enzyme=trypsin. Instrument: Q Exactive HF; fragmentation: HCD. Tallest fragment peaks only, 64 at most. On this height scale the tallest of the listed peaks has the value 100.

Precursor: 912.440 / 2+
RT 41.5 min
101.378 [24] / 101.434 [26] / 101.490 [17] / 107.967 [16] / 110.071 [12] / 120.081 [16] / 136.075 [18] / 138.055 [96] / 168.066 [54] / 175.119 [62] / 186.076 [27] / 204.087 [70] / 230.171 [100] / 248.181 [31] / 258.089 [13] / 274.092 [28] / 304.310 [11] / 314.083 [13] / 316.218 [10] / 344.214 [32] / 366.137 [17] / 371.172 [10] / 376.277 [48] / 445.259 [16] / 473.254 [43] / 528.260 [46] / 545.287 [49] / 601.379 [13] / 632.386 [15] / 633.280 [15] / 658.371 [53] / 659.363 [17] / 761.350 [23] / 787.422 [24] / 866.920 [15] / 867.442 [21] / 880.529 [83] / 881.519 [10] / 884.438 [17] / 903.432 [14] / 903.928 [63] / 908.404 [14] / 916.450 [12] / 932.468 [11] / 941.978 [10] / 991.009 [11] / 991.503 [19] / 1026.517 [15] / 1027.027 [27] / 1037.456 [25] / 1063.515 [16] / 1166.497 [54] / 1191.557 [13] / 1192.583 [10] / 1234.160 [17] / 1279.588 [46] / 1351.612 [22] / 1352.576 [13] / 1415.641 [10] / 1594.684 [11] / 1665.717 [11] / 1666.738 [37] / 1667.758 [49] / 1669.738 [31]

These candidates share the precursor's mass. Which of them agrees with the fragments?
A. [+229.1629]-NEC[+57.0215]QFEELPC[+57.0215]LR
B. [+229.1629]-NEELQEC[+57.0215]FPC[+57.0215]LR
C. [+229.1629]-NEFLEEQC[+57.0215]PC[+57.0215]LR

Option: A; peptide: [+229.1629]-NEC[+57.0215]QFEELPC[+57.0215]LR.

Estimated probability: 99%
Peak identities:
m/z 175.119: y_1
m/z 545.287: y_4
m/z 658.371: y_5
m/z 787.422: y_6
m/z 916.450: y_7
m/z 1063.515: y_8
m/z 1351.612: y_10
m/z 344.214: b_1
m/z 473.254: b_2
m/z 633.280: b_3
m/z 761.350: b_4
m/z 908.404: b_5
m/z 1037.456: b_6
m/z 1166.497: b_7
m/z 1279.588: b_8
m/z 528.260: y_4-NH3
m/z 316.218: a_1
m/z 445.259: a_2
m/z 903.432: precursor-H2O(2+)
m/z 903.928: precursor-NH3(2+)
m/z 371.172: internal LPC[+57.0215]
m/z 120.081: Imm-F
m/z 230.171: intact tag